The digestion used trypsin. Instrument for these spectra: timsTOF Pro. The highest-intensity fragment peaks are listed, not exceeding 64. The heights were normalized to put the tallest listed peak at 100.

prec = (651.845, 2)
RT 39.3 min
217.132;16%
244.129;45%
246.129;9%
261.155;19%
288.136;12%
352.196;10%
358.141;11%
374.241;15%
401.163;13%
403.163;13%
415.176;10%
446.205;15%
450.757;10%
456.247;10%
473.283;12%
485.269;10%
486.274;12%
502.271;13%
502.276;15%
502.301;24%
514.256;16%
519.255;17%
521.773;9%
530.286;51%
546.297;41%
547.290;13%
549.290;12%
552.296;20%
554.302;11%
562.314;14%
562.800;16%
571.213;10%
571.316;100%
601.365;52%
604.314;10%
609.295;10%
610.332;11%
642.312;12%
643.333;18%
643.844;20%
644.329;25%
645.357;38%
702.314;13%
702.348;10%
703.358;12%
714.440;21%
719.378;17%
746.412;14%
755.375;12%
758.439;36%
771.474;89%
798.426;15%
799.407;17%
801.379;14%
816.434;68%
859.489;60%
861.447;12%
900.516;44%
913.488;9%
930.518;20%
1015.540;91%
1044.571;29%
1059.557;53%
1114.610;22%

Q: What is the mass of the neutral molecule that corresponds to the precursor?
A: A neutral mass of 1301.675 Da follows from (m/z − 1.00728) × 2.

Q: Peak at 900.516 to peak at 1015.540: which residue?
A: Difference 115.024, in line with aspartate (D) (residue mass 115.027).

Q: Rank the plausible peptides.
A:
#1 GMVDEGLVQINK: 0.99

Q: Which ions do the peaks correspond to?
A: {"244.129": "y2-NH3", "261.155": "y2", "288.136": "b3", "374.241": "y3", "401.163": "VDEG internal", "403.163": "b4", "450.757": "y8^2", "485.269": "y4-NH3", "502.301": "y4", "549.290": "y10-NH3^2", "571.213": "b6-H2O", "601.365": "y5", "643.333": "precursor-NH3^2", "702.314": "b7", "714.440": "y6", "771.474": "y7", "801.379": "b8", "900.516": "y8", "1015.540": "y9", "1114.610": "y10"}